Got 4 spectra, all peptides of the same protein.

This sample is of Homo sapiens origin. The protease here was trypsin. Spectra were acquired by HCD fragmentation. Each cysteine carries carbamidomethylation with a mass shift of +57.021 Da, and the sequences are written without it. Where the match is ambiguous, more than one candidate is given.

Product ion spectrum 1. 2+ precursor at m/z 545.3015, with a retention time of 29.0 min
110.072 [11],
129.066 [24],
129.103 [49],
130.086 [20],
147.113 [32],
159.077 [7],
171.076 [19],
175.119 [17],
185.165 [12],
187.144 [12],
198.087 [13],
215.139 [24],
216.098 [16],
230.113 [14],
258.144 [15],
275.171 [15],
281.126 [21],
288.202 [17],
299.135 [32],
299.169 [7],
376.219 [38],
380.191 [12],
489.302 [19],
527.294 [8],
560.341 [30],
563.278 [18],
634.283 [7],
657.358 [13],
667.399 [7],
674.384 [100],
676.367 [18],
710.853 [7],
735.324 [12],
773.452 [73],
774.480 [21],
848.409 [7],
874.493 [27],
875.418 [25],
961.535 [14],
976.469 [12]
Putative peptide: AGSTVNALTQK - 99%
Marked peaks:
674.384	y6
773.452	y7
129.103	y1-H2O
376.219	y3
299.135	b4-H2O
147.113	y1
560.341	y5
874.493	y8
129.066	b2
215.139	LT internal
130.086	y1-NH3
489.302	y4
216.098	b3
258.144	y2-NH3
275.171	y2
230.113	TQ internal
961.535	y9
657.358	y6-NH3
198.087	b3-H2O
187.144	LT-CO internal
299.169	NAL internal

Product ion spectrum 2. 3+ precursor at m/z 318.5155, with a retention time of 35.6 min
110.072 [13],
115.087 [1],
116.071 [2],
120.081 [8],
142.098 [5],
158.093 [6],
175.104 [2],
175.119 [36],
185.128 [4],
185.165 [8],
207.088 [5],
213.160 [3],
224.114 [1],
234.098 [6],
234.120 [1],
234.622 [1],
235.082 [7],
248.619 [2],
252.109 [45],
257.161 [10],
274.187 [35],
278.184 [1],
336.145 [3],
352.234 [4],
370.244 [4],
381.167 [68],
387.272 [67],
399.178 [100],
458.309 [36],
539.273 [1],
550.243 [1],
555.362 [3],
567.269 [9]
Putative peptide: HNFPALVR - 99%
Marked peaks:
399.178	b3
381.167	b3-H2O
387.272	y3
252.109	b2
175.119	y1
458.309	y4
274.187	y2
110.072	Imm-H
257.161	y2-NH3
567.269	b5
185.165	LV-CO internal
120.081	Imm-F
235.082	b2-NH3
234.098	b2-H2O
158.093	y1-NH3
185.128	AL internal
370.244	y3-NH3
213.160	LV internal
555.362	y5
248.619	b4(2+)
539.273	a5
224.114	a2
278.184	y5(2+)
550.243	b5-NH3

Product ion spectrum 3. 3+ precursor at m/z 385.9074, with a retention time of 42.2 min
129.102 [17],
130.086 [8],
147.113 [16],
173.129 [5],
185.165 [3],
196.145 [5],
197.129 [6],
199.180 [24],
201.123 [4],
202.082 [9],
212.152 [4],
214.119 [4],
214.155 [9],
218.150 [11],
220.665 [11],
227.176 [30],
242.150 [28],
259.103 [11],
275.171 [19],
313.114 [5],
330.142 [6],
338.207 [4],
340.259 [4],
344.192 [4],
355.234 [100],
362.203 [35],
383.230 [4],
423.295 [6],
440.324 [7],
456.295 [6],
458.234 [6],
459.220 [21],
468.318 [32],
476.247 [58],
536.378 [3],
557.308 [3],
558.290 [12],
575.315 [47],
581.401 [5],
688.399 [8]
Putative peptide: ILQILVNSGAK - 99%
Marked peaks:
355.234	b3
476.247	y5
575.315	y6
362.203	y4
468.318	b4
227.176	b2
242.150	LQ internal
199.180	a2
459.220	y5-NH3
275.171	y3
129.102	y1-H2O
147.113	y1
558.290	y6-NH3
259.103	NSG internal
218.150	y2
214.155	LQ-CO internal
202.082	NS internal
130.086	y1-NH3
688.399	y7
440.324	a4
458.234	y5-H2O
330.142	NSGA internal
581.401	b5
344.192	y4-H2O
338.207	b3-NH3
214.119	VN internal
201.123	y2-NH3
557.308	y6-H2O

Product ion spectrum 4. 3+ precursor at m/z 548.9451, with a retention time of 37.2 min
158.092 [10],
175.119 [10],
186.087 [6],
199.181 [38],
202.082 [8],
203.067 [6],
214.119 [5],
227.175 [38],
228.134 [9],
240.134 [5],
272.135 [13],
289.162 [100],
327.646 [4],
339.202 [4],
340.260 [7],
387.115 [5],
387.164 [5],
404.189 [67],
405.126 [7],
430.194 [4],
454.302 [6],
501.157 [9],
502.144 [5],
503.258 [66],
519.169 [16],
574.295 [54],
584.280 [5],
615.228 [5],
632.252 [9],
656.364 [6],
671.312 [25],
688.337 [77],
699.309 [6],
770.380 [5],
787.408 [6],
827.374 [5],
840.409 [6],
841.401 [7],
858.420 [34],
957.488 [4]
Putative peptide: LLINSDSDVNAVDNR - 99%
Marked peaks:
289.162	y2
688.337	y6
404.189	y3
503.258	y4
574.295	y5
227.175	b2
199.181	a2
858.420	b8
671.312	y6-NH3
272.135	y2-NH3
175.119	y1
158.092	y1-NH3
228.134	IN internal
202.082	NS internal
841.401	b8-NH3
340.260	b3
405.126	SDSD internal
840.409	b8-H2O
454.302	b4
203.067	SD internal
787.408	y7
656.364	b6
186.087	NA internal
387.164	y3-NH3
214.119	VN internal
770.380	y7-NH3
957.488	b9
430.194	INSD internal

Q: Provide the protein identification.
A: Ankyrin repeat and death domain-containing protein 1A (ANKDD1A, Q495B1).

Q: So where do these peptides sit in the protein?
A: ILQILVNSGAK (106-116), AGSTVNALTQK (247-257), HNFPALVR (301-308), LLINSDSDVNAVDNR (309-323).

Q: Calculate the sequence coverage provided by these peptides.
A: Coverage: 45 of 522 residues, 9%.